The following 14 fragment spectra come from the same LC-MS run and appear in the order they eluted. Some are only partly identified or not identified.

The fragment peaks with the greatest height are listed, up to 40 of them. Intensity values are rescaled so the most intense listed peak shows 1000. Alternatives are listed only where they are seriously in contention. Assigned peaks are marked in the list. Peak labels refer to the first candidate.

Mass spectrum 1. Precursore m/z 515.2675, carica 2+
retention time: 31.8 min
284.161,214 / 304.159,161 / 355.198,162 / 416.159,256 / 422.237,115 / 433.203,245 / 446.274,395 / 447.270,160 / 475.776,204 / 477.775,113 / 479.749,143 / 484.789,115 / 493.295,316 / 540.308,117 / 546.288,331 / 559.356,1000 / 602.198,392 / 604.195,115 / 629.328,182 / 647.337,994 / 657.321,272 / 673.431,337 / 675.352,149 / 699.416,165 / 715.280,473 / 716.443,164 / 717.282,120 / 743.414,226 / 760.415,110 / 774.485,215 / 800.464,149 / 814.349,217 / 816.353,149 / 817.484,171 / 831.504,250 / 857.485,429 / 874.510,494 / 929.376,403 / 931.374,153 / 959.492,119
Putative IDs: no peptide assigned

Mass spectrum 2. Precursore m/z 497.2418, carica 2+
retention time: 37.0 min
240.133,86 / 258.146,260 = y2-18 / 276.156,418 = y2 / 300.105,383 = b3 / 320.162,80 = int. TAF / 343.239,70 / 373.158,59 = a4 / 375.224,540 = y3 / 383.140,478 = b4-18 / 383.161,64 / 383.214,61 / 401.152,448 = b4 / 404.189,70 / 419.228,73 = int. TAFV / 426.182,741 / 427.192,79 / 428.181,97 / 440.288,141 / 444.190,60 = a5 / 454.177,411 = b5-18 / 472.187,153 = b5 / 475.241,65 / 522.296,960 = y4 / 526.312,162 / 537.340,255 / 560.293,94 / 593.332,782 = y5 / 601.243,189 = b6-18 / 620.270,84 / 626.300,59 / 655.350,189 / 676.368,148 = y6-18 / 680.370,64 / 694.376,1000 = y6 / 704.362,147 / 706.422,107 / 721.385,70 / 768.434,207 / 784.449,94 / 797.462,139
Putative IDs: {"[-18.0106]-EGMTAFVEK": "75%"}

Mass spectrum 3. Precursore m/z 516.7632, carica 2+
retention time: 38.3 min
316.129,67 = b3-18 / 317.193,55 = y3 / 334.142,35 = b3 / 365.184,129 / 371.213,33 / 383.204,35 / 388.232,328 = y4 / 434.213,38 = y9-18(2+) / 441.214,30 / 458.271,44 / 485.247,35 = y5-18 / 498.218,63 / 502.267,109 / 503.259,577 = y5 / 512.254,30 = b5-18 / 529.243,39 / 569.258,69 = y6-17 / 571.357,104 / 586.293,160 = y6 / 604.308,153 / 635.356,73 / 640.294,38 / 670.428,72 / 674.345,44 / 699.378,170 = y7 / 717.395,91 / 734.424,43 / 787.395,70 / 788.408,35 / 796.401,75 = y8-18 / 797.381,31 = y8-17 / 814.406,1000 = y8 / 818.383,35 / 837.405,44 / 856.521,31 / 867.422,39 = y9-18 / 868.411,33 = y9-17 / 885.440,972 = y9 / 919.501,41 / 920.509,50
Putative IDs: {"FADLT[-18.0106]DAAAR": "55%", "FAD[-18.0106]LTDAAAR": "30%"}
Localization is not certain.

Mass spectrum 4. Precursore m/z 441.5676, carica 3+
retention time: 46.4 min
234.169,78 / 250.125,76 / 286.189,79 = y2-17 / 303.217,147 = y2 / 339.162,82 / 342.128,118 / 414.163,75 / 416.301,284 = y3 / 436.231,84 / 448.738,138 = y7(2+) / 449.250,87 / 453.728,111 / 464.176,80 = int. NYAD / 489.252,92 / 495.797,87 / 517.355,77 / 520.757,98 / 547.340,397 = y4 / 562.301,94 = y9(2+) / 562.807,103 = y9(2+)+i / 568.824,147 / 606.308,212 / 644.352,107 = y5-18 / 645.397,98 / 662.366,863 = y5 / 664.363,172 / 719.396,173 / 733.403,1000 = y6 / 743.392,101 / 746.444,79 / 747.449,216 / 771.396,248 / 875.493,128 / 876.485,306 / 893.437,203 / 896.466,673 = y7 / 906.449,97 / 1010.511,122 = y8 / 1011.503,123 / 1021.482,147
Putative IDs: {"AQLNYADMLKR": "99%"}

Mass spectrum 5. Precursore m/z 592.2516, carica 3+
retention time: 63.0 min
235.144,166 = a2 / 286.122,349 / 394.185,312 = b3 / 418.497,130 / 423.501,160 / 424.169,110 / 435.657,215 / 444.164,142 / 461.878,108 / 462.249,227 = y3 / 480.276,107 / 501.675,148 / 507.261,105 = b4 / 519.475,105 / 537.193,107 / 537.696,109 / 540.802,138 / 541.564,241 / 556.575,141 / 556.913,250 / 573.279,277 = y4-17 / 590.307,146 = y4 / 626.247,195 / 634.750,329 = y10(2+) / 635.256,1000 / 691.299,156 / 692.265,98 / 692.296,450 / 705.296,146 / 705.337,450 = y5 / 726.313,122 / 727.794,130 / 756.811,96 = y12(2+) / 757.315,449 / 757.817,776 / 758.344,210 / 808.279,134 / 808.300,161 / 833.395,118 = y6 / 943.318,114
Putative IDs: {"YVMLPVADQDQC[+71.0371]IR plus an iron(III) ion in place of three protons (+52.911 Da), site not determined": "90%"}

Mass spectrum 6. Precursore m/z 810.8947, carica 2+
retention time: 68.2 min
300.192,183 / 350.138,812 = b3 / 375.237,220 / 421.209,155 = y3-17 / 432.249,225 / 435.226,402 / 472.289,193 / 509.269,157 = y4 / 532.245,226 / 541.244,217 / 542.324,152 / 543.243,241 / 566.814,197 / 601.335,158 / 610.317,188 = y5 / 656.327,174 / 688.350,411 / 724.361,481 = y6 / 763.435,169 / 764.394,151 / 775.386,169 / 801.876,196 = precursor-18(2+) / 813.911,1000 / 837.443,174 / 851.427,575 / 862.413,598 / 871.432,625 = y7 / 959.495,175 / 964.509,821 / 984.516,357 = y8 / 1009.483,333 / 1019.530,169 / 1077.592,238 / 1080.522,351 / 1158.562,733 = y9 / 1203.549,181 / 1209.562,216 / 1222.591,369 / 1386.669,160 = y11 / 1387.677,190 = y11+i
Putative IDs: {"YADIC[+71.0371]LFNTAQYK": "99%"}

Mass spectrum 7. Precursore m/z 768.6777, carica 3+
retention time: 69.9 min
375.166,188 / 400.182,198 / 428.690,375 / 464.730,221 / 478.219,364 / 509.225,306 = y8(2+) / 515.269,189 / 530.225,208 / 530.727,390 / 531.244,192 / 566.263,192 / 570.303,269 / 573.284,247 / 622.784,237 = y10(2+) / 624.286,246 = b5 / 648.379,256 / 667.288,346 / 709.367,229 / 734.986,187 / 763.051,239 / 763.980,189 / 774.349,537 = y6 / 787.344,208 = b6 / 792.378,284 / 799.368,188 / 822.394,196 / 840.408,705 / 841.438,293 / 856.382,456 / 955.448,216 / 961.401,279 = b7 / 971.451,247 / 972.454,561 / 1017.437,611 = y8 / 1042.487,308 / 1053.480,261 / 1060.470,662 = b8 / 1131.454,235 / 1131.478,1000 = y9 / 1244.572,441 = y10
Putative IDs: {"SWHNVYC[+71.0371]VINN[+0.9840]QEMGFYK": "65%", "SWHNVYC[+71.0371]VINNQ[+0.9840]EMGFYK": "25%"}
Localization is not certain.

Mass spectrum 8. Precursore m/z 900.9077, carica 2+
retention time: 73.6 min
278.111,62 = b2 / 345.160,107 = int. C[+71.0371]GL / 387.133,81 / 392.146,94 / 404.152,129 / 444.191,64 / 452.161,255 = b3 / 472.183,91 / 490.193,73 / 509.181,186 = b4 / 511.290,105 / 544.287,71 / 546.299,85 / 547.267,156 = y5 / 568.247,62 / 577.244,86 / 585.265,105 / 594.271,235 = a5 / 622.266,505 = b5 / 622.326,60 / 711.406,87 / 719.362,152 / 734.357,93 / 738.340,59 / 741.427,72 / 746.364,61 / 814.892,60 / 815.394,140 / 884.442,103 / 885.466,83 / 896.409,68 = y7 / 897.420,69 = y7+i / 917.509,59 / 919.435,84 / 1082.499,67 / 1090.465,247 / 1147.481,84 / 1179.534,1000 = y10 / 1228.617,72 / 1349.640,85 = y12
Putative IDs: {"NYC[+71.0371]GLPGEYWLGN[+0.9840]DK": "90%"}

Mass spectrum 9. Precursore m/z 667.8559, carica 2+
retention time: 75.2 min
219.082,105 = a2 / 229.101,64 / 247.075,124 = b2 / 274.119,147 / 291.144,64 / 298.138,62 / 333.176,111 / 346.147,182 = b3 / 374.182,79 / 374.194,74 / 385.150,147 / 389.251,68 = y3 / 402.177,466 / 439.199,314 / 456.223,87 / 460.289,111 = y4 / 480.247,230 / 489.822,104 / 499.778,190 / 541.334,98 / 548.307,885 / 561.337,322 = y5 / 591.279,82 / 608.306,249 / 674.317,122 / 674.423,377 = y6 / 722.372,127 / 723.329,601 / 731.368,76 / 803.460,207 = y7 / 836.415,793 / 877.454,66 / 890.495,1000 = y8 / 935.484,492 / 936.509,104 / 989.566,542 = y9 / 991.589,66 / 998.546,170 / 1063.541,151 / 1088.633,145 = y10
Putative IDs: {"DMVVSELTATIR": "99%"}

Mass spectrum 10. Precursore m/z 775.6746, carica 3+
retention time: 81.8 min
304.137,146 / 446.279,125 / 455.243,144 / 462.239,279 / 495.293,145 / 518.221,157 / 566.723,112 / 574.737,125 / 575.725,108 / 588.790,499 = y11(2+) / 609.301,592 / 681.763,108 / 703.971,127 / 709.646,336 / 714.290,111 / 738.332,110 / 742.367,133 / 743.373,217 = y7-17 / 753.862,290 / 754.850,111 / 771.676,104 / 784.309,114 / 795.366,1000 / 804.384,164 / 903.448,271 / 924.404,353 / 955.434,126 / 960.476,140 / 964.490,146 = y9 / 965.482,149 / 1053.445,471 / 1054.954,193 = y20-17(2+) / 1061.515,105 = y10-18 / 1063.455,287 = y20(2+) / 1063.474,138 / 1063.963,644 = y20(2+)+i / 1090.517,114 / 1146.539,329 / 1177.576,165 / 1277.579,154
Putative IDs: {"AQPVQVAEGSEPDGFWEALGGK with an iron(III) ion in place of three protons (+52.911 Da) (unlocalised)": "40%"}

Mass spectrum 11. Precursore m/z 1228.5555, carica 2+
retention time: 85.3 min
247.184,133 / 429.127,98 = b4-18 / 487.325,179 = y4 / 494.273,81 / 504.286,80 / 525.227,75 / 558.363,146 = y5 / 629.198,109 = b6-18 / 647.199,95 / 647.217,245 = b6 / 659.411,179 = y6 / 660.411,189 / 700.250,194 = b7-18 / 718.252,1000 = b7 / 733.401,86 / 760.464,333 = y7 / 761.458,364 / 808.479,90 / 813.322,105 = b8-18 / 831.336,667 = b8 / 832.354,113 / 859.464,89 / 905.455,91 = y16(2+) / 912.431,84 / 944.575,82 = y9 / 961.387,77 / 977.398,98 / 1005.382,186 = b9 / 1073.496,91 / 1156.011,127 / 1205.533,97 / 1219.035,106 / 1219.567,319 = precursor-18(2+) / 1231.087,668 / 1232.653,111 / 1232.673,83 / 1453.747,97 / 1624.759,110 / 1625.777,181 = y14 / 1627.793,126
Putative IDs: {"TDDDAEAIC[+71.0371]SMC[+71.0371]N[+0.9840]ALTTAQIVK": "55%"}

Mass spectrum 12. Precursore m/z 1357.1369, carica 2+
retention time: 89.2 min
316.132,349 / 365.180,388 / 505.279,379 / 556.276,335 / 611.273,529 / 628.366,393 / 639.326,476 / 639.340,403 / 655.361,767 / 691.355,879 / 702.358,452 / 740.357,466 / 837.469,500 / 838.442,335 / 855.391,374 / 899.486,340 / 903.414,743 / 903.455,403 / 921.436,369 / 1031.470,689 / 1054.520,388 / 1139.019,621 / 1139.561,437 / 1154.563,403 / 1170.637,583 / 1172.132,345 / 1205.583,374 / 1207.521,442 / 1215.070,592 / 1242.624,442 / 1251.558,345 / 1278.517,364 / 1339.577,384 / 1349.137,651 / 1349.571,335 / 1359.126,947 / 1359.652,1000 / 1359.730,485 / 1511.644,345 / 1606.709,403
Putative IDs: unidentified

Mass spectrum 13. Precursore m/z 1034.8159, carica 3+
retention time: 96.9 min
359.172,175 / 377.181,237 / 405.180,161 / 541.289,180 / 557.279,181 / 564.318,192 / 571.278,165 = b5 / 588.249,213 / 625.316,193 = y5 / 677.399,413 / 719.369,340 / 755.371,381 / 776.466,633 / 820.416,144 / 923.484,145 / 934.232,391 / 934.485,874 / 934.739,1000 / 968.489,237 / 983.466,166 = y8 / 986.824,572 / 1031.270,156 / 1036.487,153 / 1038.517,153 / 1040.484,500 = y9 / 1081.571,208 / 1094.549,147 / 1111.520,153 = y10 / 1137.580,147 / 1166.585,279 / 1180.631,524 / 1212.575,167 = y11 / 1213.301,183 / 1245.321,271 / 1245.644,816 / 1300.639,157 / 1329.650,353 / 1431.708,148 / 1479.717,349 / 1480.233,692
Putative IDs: {"QVEVDC[+71.0371]QQC[+71.0371]MLEILDTAGTEQFTAMR as its M+1 isotope": "60%"}

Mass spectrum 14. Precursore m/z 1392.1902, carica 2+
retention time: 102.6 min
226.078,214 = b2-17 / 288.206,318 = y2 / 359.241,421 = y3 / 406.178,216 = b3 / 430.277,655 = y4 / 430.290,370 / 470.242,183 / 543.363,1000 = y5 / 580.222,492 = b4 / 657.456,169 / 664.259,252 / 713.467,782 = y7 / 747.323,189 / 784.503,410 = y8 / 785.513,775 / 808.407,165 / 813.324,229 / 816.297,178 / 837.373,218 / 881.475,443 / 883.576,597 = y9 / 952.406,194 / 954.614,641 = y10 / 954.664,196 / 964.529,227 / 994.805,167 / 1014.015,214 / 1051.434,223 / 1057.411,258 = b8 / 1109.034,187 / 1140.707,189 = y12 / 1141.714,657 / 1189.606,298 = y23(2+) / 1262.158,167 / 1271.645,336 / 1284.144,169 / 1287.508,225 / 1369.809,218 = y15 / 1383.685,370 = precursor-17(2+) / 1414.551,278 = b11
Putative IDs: {"NQYC[+71.0371]TFNDDIQ[+0.9840]GTASVAVAGLLAALR": "60%", "NQYC[+71.0371]TFN[+0.9840]DDIQGTASVAVAGLLAALR": "30%", "NQYC[+71.0371]TFNDDIQGTASVAVAGLLAALR as its M+1 isotope": "10%"}

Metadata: The sample material stems from Homo sapiens. The digest was prepared with trypsin. MS used: timsTOF Pro.